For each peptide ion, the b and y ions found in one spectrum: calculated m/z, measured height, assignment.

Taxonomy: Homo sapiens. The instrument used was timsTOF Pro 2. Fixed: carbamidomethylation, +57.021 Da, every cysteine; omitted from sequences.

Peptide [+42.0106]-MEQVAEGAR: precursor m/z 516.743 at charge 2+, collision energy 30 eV
303.101 51 b2
431.159 37 b3
432.220 90 y4
503.257 100 y5
602.326 83 y6
730.384 29 y7
859.427 33 y8

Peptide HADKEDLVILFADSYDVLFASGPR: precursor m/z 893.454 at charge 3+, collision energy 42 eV
324.130 20 b3
329.193 32 y3
348.651 35 b6++
405.193 39 b7++
416.225 77 y4
452.225 53 b4
454.727 61 b8++
487.262 38 y5
511.269 100 b9++
567.811 40 b10++
581.268 9 b5
634.331 50 y6
641.346 30 b11++
696.295 37 b6
734.378 34 b13++
747.415 21 y7
809.379 10 b7
829.415 47 y15++
846.483 43 y8
885.957 38 y16++
908.447 51 b8
916.939 43 b16++
961.510 25 y9
1021.531 50 b9
1023.015 34 b18++
1124.573 44 y10
1134.615 48 b10
1175.584 11 b21++
1211.605 45 y11
1281.684 26 b11
1326.632 28 y12
1352.721 23 b12
1397.670 50 y13
1467.748 10 b13
1544.738 30 y14
1657.822 20 y15

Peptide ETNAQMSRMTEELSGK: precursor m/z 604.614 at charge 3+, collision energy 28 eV
447.715 97 y8++
459.709 87 b8++
533.293 70 y5
761.337 67 b13++
762.309 94 b7
763.383 75 y7
791.372 98 y14++
894.424 37 y8
918.410 100 b8

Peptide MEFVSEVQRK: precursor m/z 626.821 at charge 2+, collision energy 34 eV
261.090 60 b2
408.159 34 b3
431.272 11 y3
507.227 35 b4
530.341 60 y4
659.383 100 y5
746.416 58 y6
845.484 42 y7
992.552 11 y8
1121.595 11 y9

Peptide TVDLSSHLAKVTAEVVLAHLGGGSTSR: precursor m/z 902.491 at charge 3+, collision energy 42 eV
363.199 63 y3
436.223 60 y9++
471.741 67 y10++
528.283 51 y11++
564.274 30 y6
577.817 32 y12++
621.295 64 y7
627.352 33 y13++
726.888 27 b14++
727.392 36 y15++
734.379 77 y8
776.422 64 b15++
777.915 73 y16++
825.957 12 b16++
827.450 12 y17++
853.441 62 b8
871.438 40 y9
882.499 56 b17++
891.497 27 y18++
918.017 27 b18++
924.479 46 b9
927.016 69 y19++
942.475 14 y10
983.558 25 y20++
986.547 39 b19++
1043.089 100 b20++
1052.087 57 y21++
1055.559 49 y11
1071.599 12 b21++
1095.603 68 y22++
1151.642 12 b11
1154.628 65 y12
1222.661 30 b25++
1252.690 65 b12
1253.175 98 y25++
1253.696 13 y13
1453.776 12 y15

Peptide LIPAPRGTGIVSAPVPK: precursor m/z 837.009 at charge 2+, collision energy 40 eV
244.166 91 y2
440.287 98 y4
511.324 44 y5
1075.662 50 b11
1162.694 87 b12
1233.731 100 b13
1429.853 50 b15
1446.843 39 y15

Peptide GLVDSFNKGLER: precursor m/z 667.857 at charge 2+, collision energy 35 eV
304.162 64 y2
385.208 36 b4
417.246 27 y3
472.240 14 b5
474.267 14 y4
602.362 69 y5
716.405 32 y6
863.473 17 y7
950.505 26 y8
1065.532 70 y9
1164.601 100 y10

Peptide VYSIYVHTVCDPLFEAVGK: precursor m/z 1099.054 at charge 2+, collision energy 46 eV
350.171 57 b3
374.240 40 y4
503.282 100 y5
626.318 78 b5
725.387 53 b6
860.488 32 y8
862.446 50 b7
963.493 14 b8
1135.545 31 y10
1234.614 81 y11
1335.661 51 y12
1337.620 14 b11
1472.720 36 y13

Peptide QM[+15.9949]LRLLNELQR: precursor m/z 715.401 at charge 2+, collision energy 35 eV
303.178 27 y2
545.304 59 y4
658.370 26 b5
659.347 100 y5
772.431 74 y6
885.497 49 b7

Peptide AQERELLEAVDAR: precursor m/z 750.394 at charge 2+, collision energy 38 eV
246.156 100 y2
361.183 21 y3
460.251 11 y4
485.247 49 b4
531.289 21 y5
614.289 9 b5
660.331 20 y6
773.415 40 y7
840.457 21 b7
886.499 12 y8
969.500 9 b8
1040.537 10 b9
1254.632 47 b11
1325.670 21 b12

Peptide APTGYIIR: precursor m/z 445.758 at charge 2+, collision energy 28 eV
288.203 17 y2
401.287 33 y3
564.350 33 y4
621.372 100 y5
722.420 47 y6
819.472 24 y7

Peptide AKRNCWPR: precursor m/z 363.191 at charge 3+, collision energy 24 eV
200.139 28 b2
272.172 21 y2
356.240 36 b3
444.716 100 y6++
458.251 35 y3
470.283 22 b4
508.764 22 y7++
618.282 23 y4
732.325 28 y5

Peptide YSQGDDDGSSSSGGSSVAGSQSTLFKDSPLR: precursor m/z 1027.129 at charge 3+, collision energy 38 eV
379.161 100 b3
436.183 11 b4
472.288 47 y4
551.210 52 b5
582.325 21 y10++
587.315 13 y5
718.381 57 y13++
838.285 24 b8
890.465 67 y17++
991.003 11 y20++
1034.519 46 y21++
1150.062 40 y24++
1207.575 21 y25++
1304.550 13 b27++
1322.602 10 y27++
1351.113 11 y28++
1387.488 22 b15
1415.142 10 y29++
1435.754 11 y13

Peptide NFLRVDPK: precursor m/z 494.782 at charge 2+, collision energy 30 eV
244.166 54 y2
375.203 72 b3
630.372 72 b5
727.446 100 y6
745.399 85 b6
842.452 67 b7
874.515 18 y7